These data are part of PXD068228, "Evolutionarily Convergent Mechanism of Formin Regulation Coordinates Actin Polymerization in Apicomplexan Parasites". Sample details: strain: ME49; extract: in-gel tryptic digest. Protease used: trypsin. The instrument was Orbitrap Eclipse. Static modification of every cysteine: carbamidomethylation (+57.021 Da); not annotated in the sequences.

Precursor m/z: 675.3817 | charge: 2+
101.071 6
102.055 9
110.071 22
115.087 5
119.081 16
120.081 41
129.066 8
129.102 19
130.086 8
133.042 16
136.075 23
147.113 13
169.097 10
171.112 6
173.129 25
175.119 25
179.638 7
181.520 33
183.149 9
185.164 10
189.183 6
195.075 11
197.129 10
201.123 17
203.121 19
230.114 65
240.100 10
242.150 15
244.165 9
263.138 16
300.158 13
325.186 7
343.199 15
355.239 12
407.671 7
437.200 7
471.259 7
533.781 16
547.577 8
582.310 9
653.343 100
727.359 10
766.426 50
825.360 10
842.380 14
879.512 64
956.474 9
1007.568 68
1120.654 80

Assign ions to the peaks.
mz,ion
175.12,y1+
653.34,y5+
766.43,y6+
879.51,y7+
1007.57,y8+
1120.65,y9+
230.11,b2+
343.20,b3+
471.26,b4+
325.19,b3-H2O+
242.15,internal-QL
101.07,imm(Q)
120.08,imm(F)
136.08,imm(Y)

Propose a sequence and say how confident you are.
TQLQLLPFYAR, near certain

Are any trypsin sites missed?
Count: 0.

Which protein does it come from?
MIF4G domain-containing protein (TGME49_246040, S8G996), residues 705 to 715.

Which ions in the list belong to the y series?
y1, y5, y6, y7, y8 and y9.